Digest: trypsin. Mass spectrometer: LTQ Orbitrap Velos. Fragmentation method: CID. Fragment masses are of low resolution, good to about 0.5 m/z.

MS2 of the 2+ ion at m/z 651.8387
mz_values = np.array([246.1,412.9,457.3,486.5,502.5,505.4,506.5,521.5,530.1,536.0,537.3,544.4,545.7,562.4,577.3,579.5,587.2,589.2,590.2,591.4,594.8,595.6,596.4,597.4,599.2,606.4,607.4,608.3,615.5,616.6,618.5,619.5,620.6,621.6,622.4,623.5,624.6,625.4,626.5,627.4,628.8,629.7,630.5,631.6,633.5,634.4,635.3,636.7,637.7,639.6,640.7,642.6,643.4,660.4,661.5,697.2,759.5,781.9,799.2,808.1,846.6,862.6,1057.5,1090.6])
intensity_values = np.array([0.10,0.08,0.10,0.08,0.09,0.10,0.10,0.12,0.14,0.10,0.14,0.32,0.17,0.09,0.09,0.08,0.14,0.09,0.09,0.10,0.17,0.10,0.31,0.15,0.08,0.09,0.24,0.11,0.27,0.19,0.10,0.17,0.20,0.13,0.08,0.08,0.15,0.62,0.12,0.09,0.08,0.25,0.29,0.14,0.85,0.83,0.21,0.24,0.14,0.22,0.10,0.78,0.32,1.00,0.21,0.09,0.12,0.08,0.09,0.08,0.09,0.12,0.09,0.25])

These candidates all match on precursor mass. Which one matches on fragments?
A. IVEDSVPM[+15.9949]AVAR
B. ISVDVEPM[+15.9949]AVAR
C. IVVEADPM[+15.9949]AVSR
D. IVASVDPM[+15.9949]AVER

The answer is A. Count of matched b and y ions: 11 for A, 6 for B, 6 for C and 4 for D.

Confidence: 99%
Ion assignments:
246.1: y2
457.3: b4
544.4: b5
625.4: b6-H2O
626.5: b6-H2O M+1
642.6: precursor-H2O 2+
660.4: y6
661.5: y6 M+1
759.5: y7
846.6: y8
1057.5: b10
1090.6: y10